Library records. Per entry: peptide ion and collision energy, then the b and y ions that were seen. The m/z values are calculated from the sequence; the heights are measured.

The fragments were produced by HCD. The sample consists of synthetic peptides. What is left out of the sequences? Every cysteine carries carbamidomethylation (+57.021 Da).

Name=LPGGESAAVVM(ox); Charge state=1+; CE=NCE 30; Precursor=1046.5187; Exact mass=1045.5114
MZ rel_int annotation
166.053 12 y1
211.144 5 b2
265.122 31 y2
325.187 4 b4
364.190 9 y3
435.227 8 y4
454.230 19 b5
541.262 10 b6
612.299 26 b7
683.336 86 b8
782.404 100 b9
881.473 37 b10
933.435 13 y10
$$$$

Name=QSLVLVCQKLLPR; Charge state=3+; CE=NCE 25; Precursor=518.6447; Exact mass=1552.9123
MZ rel_int annotation
175.119 2 y1
216.098 5 b2
272.172 6 y2
329.182 4 b3
385.256 5 y3
457.766 19 y7(2+)
498.340 8 y4
507.300 48 y8(2+)
563.842 100 y9(2+)
613.376 34 y10(2+)
626.435 3 y5
669.918 24 y11(2+)
713.434 11 y12(2+)
754.493 2 y6
914.524 4 y7
$$$$

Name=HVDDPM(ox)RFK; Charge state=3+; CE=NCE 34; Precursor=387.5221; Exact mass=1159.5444
MZ rel_int annotation
147.113 18 y1
237.135 65 b2
294.181 5 y2
347.689 55 y5(2+)
352.162 28 b3
450.282 18 y3
467.188 100 b4
597.318 17 y4
694.370 10 y5
$$$$

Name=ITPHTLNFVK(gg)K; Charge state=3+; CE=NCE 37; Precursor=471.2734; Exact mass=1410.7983
MZ rel_int annotation
147.113 41 y1
215.139 31 b2
318.197 3 y4(2+)
389.251 100 y2
449.251 8 b4
488.319 35 y3
550.298 4 b5
550.814 23 y8(2+)
599.341 6 y9(2+)
635.388 22 y4
749.430 20 y5
777.425 5 b7
862.515 18 y6
963.562 37 y7
1100.621 7 y8
$$$$

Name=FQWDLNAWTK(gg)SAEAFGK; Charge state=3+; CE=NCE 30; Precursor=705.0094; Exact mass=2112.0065
MZ rel_int annotation
147.113 9 y1
204.134 32 y2
276.134 100 b2
351.203 28 y3
422.240 24 y4
462.214 5 b3
476.248 9 y8(2+)
526.772 23 y9(2+)
551.282 14 y5
577.241 7 b4
619.812 14 y10(2+)
622.320 24 y6
655.330 7 y11(2+)
690.325 4 b5
709.352 57 y7
712.352 15 y12(2+)
768.894 16 y13(2+)
804.367 5 b6
826.407 15 y14(2+)
875.405 7 b7
919.447 57 y15(2+)
951.489 32 y8
1052.537 45 y9
1238.616 24 y10
1309.654 12 y11
1423.696 7 y12
1536.781 3 y13
$$$$

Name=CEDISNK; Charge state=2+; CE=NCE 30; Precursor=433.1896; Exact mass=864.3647
MZ rel_int annotation
147.113 34 y1
261.156 17 y2
290.081 29 b2
348.188 56 y3
405.107 39 b3
461.272 28 y4
576.299 100 y5
705.341 30 y6
$$$$

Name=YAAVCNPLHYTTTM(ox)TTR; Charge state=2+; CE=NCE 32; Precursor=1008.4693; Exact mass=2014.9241
MZ rel_int annotation
175.119 16 y1
235.108 61 b2
276.167 6 y2
306.145 100 b3
377.214 32 y3
405.213 18 b4
564.261 13 y9(2+)
565.244 6 b5
625.297 6 y5
669.330 28 y11(2+)
679.287 6 b6
726.345 24 y6
806.366 20 y13(2+)
827.393 29 y7
855.901 17 y14(2+)
889.424 5 b8
891.419 31 y15(2+)
926.938 6 y16(2+)
990.456 56 y8
1026.483 29 b9
1127.515 46 y9
1189.546 16 b10
1240.599 6 y10
1290.594 5 b11
1337.652 59 y11
1451.695 17 y12
1611.725 18 y13
$$$$

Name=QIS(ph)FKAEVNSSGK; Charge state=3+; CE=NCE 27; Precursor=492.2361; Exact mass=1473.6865
MZ rel_int annotation
147.113 5 y1
204.134 7 y2
242.150 4 b2
246.624 4 y5(2+)
291.166 11 y3
296.158 4 y6(2+)
378.198 30 y4
396.198 2 y8(2+)
460.246 16 y9(2+)
492.241 100 y5
533.780 9 y10(2+)
591.310 26 y6
617.279 16 y11(2+)
720.352 13 y7
791.389 18 y8
919.484 1 y9
$$$$

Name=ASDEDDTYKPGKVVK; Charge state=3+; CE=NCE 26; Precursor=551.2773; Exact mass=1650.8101
MZ rel_int annotation
147.113 5 y1
159.076 25 b2
246.181 2 y2
567.830 5 y10(2+)
625.343 14 y11(2+)
627.419 9 y6
689.864 25 y12(2+)
747.378 100 y13(2+)
790.894 52 y14(2+)
$$$$

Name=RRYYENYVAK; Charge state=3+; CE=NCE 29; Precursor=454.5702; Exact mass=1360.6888
MZ rel_int annotation
147.113 29 y1
218.150 19 y2
317.218 2 y3
320.172 1 b4(2+)
384.693 4 b5(2+)
441.714 43 b6(2+)
523.246 100 b7(2+)
572.780 84 b8(2+)
608.299 70 b9(2+)
882.422 1 b6
1045.485 4 b7
$$$$